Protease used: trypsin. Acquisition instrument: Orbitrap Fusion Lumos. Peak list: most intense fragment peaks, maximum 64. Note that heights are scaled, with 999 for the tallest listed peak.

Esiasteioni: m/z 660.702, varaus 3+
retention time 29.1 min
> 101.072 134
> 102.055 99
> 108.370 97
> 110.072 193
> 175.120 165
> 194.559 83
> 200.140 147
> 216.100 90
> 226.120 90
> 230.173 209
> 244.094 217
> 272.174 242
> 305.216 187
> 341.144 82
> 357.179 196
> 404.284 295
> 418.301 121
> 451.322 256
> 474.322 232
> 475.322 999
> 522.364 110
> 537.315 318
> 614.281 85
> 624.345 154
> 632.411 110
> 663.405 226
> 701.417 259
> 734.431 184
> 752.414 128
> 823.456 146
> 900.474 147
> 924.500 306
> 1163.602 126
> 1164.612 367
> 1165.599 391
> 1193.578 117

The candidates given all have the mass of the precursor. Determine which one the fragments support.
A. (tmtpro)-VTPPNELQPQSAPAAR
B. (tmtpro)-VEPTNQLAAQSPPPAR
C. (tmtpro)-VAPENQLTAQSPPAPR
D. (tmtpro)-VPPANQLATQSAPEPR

(tmtpro)-VAPENQLTAQSPPAPR, option C. Matched b and y ions by option: 2 for A, 6 for B, 10 for C and 3 for D.

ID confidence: firm
Assignments: y1 +R 175.120, y2 +P 272.174, y5 +PPA 537.315, y6 +S 624.345, y7 +Q 752.414, y8 +A 823.456, y9 +T 924.500, b1 +(tmtpro)-V 404.284, b2 +A 475.322, b4 +PE 701.417, int(QS) 216.100, int(EN) 244.094, Imm-Q 101.072, Imm-E 102.055, whole tag 305.216